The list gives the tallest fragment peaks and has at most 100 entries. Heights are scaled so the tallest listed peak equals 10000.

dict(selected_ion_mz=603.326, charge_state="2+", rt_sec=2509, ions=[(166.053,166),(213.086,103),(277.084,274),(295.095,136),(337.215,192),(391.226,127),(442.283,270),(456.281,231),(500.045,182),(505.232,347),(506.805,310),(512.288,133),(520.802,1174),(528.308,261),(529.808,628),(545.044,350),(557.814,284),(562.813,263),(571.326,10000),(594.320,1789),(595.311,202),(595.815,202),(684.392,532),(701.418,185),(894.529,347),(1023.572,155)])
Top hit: RRIQFPIEM(ox) (prob. 0.90)
Modifications: oxidation on M9
Formula: C53H88N16O14S
Calculated mass: 1204.6387 Da
Explained intensity: 83%
Backbone bonds with an ion: 3 of 8
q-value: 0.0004
Residues whose order the peaks leave open: R1-F5, P6-I7
Identified fragments: 166.053 y1 | 277.084 y2-H2O | 295.095 y2 | 391.226 b6-NH3++ | 456.281 b7++ | 505.232 y4 | 512.288 b8-NH3++ | 520.802 b8++ | 571.326 precursor-CH4SO++ | 594.320 precursor-H2O++ | 684.392 b5-NH3 | 701.418 b5 | 894.529 b7-NH3 | 1023.572 b8-NH3

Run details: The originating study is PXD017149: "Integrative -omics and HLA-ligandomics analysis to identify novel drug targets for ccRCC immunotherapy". The origin of the sample is Homo sapiens. Conditions of this sample: material: tumor tissue; clinical group: clear cell renal cell carcinoma; extract: HLA class I peptides (W6/32 immunoprecipitation). Digestion protocol: none (no protease). Mass spectrometer LTQ Orbitrap, fragmentation HCD.